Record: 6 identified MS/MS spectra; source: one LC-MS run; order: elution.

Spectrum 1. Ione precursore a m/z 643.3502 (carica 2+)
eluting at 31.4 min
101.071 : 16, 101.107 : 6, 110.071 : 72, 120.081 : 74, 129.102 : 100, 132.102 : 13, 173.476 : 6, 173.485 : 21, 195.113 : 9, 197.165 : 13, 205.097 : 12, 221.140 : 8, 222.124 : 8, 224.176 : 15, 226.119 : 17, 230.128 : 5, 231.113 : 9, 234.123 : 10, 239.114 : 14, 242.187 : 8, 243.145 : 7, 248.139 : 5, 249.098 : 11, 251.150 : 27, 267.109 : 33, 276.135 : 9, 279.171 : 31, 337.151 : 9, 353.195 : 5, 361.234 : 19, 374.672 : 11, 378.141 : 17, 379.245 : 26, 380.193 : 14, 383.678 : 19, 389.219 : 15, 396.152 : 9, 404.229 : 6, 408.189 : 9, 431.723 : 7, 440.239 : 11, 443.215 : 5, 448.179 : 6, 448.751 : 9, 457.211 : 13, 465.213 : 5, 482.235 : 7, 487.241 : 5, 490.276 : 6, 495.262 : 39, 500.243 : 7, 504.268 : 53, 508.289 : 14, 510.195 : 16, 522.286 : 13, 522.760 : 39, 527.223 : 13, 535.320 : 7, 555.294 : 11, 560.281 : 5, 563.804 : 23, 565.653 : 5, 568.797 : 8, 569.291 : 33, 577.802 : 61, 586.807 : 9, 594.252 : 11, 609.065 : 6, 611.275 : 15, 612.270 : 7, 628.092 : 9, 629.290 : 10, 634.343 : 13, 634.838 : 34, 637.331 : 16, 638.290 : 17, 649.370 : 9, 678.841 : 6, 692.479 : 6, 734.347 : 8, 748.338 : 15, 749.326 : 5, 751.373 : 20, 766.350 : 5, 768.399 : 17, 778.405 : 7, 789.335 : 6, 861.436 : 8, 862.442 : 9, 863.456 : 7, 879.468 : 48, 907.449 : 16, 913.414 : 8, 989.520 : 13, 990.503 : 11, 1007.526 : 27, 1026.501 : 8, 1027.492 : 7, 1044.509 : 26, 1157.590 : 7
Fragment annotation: {"y1": 132.10, "y2": 279.17, "y4": 535.32, "y5": 649.37, "y6": 778.41, "y7": 907.45, "y8": 1044.51, "y8++": 522.76, "y9": 1157.59, "b2": 242.19, "b3": 379.25, "b4": 508.29, "b5": 637.33, "b6": 751.37, "b7": 879.47, "b7++": 440.24, "b8": 1007.53, "b8++": 504.27, "b9++": 577.80, "y3-H2O": 389.22, "y8-H2O": 1026.50, "y8-NH3": 1027.49, "b2-H2O": 224.18, "b3-H2O": 361.23, "b4-H2O": 490.28, "b6-NH3": 734.35, "b7-NH3": 862.44, "b7-NH3++": 431.72, "b8-H2O": 989.52, "b8-NH3": 990.50, "b8-H2O++": 495.26, "b9-H2O++": 568.80, "b9-NH3++": 569.29, "a1": 101.11, "parent-H2O++": 634.34, "parent-NH3++": 634.84, "internal HE-CO": 239.11, "internal NK": 243.15, "internal QF-CO": 248.14, "internal HE-H2O": 249.10, "internal LH": 251.15, "internal HE": 267.11, "internal QF": 276.14, "internal HEE-H2O": 378.14, "internal LHE": 380.19, "internal HEE": 396.15, "internal KQF": 404.23, "internal ENKQ": 500.24, "internal HEEN": 510.20, "Imm-Q": 101.07, "Imm-H": 110.07, "Imm-F": 120.08}
What it could be:
#1 KLHEENKQFL, 99%
Modified residues: none
Elemental formula: C58H92N16O17
Monoisotopic mass: 1284.6826 Da
Order not shown by the fragments: none

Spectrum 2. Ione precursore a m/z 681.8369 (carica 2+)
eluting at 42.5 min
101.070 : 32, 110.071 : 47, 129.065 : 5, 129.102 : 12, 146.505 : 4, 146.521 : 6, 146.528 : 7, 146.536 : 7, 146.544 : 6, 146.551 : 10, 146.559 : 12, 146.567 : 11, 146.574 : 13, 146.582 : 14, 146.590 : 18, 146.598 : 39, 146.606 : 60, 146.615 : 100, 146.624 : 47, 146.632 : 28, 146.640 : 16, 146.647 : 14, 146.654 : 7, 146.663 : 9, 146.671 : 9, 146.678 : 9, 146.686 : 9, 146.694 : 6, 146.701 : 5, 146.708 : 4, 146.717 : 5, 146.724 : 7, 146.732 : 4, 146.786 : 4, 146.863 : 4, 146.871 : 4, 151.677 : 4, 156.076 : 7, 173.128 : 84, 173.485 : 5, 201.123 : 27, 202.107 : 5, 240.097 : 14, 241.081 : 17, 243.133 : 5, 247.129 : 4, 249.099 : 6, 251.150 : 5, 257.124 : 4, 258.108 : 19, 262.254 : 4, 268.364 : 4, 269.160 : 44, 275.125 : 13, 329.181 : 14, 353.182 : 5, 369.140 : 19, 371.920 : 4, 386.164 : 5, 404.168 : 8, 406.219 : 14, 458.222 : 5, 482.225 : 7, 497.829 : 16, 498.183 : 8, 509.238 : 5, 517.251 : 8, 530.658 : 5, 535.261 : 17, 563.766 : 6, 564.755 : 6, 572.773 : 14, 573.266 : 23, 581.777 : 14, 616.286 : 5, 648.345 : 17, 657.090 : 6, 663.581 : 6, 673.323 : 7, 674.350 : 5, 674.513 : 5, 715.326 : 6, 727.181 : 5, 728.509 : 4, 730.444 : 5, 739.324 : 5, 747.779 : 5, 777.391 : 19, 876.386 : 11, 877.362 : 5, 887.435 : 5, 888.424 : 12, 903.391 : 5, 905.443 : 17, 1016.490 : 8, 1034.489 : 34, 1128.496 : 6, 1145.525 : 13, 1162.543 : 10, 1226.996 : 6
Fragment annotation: {"y2": 269.16, "y3": 406.22, "y4": 535.26, "y5": 648.35, "y6": 777.39, "y7": 905.44, "y8": 1034.49, "y9": 1162.54, "y9++": 581.78, "b2": 201.12, "b3": 329.18, "b4": 458.22, "b6": 715.33, "b10++": 616.29, "y2-H2O": 251.15, "y4-H2O": 517.25, "y7-H2O": 887.44, "y7-NH3": 888.42, "y8-NH3++": 509.24, "y9-NH3": 1145.53, "y9-H2O++": 572.77, "y9-NH3++": 573.27, "a2": 173.13, "parent-NH3++": 673.32, "internal QEQ": 386.16, "internal EHH": 404.17, "Imm-Q": 101.07, "Imm-H": 110.07}
What it could be:
#1 SLQEQEIEHHL, 99%
Modified residues: none
Elemental formula: C58H91N17O21
Monoisotopic mass: 1361.6575 Da
Order not shown by the fragments: S1-L2

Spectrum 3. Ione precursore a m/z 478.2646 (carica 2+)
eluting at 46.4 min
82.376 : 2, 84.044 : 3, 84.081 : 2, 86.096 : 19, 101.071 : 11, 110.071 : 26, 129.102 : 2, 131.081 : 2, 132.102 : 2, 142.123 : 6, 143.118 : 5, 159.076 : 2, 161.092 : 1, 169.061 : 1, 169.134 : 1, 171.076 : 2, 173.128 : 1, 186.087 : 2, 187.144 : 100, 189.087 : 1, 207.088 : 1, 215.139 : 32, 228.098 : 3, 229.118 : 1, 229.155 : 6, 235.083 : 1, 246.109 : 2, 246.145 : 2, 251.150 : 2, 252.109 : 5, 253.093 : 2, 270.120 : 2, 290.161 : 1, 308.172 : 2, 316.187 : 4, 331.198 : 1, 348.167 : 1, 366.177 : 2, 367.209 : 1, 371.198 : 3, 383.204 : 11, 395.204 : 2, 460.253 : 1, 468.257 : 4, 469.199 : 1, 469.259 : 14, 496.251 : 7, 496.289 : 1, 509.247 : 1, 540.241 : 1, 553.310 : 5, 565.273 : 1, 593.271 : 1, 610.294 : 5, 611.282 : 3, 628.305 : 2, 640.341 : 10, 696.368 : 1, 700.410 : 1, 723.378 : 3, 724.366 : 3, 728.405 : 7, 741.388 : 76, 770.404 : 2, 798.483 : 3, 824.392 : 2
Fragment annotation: {"y1": 132.10, "y2": 246.15, "y3": 383.20, "y4": 496.29, "y5": 553.31, "y6": 640.34, "y7": 741.39, "y7++": 371.20, "b2": 215.14, "b3": 316.19, "y2-NH3": 229.12, "y3-NH3": 366.18, "y7-H2O": 723.38, "y7-NH3": 724.37, "a2": 187.14, "parent-H2O++": 469.26, "internal TS-CO": 161.09, "internal TS-H2O": 171.08, "internal TS": 189.09, "internal TSG-H2O": 228.10, "internal TSG": 246.11, "internal LH": 251.15, "internal HN": 252.11, "internal GLH": 308.17, "internal SGLH": 395.20, "Imm-L/I": 86.10, "Imm-H": 110.07}
What it could be:
#1 TITSGLHNI, 99%
Modified residues: none
Elemental formula: C41H70N12O14
Monoisotopic mass: 954.5134 Da
Order not shown by the fragments: T1-I2

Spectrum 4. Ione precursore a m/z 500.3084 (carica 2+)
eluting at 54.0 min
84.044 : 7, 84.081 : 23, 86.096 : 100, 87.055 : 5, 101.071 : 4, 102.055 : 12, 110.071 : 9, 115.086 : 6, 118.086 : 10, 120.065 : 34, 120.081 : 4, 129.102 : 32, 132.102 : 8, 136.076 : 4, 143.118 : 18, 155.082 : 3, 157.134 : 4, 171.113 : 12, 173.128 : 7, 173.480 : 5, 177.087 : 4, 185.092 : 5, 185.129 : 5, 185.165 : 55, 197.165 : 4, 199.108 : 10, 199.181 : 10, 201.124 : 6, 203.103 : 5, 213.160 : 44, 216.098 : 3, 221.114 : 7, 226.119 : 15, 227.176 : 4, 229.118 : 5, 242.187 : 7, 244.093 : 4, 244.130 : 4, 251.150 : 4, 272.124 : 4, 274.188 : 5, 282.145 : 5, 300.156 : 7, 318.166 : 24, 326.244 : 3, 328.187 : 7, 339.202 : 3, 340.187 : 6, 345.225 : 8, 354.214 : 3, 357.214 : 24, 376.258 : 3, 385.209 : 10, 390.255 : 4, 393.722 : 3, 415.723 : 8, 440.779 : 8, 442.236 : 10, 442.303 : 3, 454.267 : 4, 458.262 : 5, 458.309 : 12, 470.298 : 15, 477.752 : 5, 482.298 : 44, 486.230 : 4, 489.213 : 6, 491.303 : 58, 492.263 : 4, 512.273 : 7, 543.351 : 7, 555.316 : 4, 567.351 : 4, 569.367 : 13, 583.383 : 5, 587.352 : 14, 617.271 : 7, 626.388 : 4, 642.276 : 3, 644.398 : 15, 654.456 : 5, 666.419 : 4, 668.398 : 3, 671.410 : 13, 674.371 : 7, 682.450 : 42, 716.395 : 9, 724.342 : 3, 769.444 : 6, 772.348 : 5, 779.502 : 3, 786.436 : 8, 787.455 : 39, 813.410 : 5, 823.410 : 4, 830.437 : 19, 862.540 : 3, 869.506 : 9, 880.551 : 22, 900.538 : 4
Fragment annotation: {"y1": 120.07, "y2": 221.11, "y3": 318.17, "y6": 674.37, "y7": 787.46, "y8": 900.54, "b2": 213.16, "b3": 326.24, "b5": 569.37, "b6": 682.45, "b7": 779.50, "b7++": 390.26, "b8": 880.55, "b8++": 440.78, "y1-H2O": 102.06, "y2-H2O": 203.10, "y3-H2O": 300.16, "y7-H2O": 769.44, "b8-H2O": 862.54, "a2": 185.17, "a6": 654.46, "parent-H2O++": 491.30, "internal PT": 199.11, "internal LI-CO": 199.18, "internal DI-CO": 201.12, "internal LI": 227.18, "internal DI": 229.12, "internal IK": 242.19, "internal KD": 244.13, "internal IKD": 357.21, "internal KDIP": 454.27, "internal LIKD": 470.30, "Imm-K-NH3": 84.08, "Imm-L/I": 86.10}
What it could be:
#1 VLIKDIPTT, 99%
Modified residues: none
Elemental formula: C46H82N10O14
Monoisotopic mass: 998.6012 Da
Order not shown by the fragments: K4-D5
Apparently also in the isolation window: GLNEEIARV/2 at m/z 500.78, with y1 118.09, b2 171.11, y2 274.19, y3 345.23, y4 458.31, y5 587.35, y6 716.40, y7 830.44

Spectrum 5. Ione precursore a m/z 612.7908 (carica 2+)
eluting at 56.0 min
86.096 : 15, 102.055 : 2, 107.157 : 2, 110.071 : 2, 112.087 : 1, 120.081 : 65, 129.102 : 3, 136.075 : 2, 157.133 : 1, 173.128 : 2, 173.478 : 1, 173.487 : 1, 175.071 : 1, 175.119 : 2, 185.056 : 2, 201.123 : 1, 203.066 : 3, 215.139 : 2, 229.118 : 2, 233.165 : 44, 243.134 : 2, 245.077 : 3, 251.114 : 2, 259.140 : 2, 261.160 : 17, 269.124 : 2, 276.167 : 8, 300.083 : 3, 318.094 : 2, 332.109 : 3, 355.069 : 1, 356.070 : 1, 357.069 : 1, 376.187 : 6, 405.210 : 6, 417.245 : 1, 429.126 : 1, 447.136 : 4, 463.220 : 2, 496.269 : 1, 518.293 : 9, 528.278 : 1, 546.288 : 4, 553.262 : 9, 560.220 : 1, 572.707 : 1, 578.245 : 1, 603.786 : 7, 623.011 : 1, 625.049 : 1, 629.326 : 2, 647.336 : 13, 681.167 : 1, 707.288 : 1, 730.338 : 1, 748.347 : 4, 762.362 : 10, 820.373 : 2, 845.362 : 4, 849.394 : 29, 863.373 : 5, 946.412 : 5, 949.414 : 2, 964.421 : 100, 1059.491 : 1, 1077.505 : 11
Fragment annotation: {"y2": 276.17, "y3": 405.21, "y4": 518.29, "y5": 647.34, "y6": 762.36, "y7": 849.39, "y8": 964.42, "y9": 1077.51, "b2": 261.16, "b3": 376.19, "b4": 463.22, "b5": 578.25, "b6": 707.29, "b7": 820.37, "b8": 949.41, "b9++": 553.26, "y1-H2O": 102.06, "y2-NH3": 259.14, "y5-H2O": 629.33, "y8-H2O": 946.41, "y9-H2O": 1059.49, "a2": 233.17, "parent-H2O++": 603.79, "internal DS-CO": 175.07, "internal DS-H2O": 185.06, "internal LD-CO": 201.12, "internal DS": 203.07, "internal EL-CO": 215.14, "internal LD": 229.12, "internal EL": 243.13, "internal DE": 245.08, "internal DSD-H2O": 300.08, "internal DSD": 318.09, "internal SDE": 332.11, "internal DSDE": 447.14, "internal ELER": 528.28, "Imm-L/I": 86.10, "Imm-R-NH3": 112.09, "Imm-F": 120.08}
What it could be:
#1 FLDSDELERT, 99%
Modified residues: none
Elemental formula: C52H81N13O21
Monoisotopic mass: 1223.5670 Da
Order not shown by the fragments: none

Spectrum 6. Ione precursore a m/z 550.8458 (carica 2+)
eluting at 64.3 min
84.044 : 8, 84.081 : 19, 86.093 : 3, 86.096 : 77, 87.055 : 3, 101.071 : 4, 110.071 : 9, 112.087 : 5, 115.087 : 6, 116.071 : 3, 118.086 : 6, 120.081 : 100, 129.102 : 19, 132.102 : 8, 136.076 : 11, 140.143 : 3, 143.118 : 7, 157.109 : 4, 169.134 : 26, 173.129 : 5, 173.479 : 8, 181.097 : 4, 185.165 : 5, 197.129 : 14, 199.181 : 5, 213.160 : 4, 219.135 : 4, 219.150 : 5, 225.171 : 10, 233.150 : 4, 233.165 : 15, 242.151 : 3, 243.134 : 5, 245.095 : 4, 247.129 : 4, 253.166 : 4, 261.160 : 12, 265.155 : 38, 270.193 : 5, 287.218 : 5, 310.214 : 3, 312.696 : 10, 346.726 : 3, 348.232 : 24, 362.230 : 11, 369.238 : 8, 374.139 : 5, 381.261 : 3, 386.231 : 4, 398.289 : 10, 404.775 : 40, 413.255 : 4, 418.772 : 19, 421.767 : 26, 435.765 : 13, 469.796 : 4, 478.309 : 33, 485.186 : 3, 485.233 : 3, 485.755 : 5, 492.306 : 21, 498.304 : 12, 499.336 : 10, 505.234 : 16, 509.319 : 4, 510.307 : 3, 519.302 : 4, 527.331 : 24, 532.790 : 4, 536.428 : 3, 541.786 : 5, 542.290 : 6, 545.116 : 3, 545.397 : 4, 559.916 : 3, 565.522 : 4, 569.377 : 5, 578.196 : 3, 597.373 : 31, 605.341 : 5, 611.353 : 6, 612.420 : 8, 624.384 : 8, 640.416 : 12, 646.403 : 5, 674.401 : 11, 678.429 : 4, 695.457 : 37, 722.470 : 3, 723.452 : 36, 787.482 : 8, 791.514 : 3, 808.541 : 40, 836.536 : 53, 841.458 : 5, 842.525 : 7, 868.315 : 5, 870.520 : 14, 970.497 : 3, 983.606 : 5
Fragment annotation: {"y1": 118.09, "y2": 265.16, "b2": 270.19, "b3": 398.29, "b4": 527.33, "b5": 624.38, "b5++": 312.70, "b6": 723.45, "b6++": 362.23, "b7": 836.54, "b7++": 418.77, "b8": 983.61, "b8++": 492.31, "b2-NH3": 253.17, "b3-NH3": 381.26, "b4-H2O": 509.32, "b4-NH3": 510.31, "a4": 499.34, "a6": 695.46, "a7": 808.54, "internal PVL": 310.21, "Imm-E-H2O": 84.04, "Imm-K-NH3": 84.08, "Imm-L/I": 86.10, "Imm-R-NH3": 112.09, "Imm-F": 120.08}
What it could be:
#1 RLKEPVLFV, 99%
Modified residues: none
Elemental formula: C53H89N13O12
Monoisotopic mass: 1099.6754 Da
Order not shown by the fragments: R1-L2
Apparently also in the isolation window: RLVEVPM[+15.9949]EL/2 at m/z 551.30, with y1 132.10, b4 498.30, y4 505.23, b5 597.37, b7 841.46

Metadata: This one is from Homo sapiens. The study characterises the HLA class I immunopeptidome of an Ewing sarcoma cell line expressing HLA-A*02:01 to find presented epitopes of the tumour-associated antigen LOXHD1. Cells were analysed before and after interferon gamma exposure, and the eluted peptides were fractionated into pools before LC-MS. Sample details: run type: fraction series; strain: SK-N-MC expressing HLA-A*02:01; material: cells; health: Ewing sarcoma; treatment: interferon gamma; dose: 100 IU/mL; time: 24 h; extract: HLA class I peptides (bb7.2 immunoprecipitation); fraction: 7. Keep in mind that nobody digested this sample with a protease before measuring it. The instrument in this experiment was Orbitrap Fusion; ions were fragmented by HCD.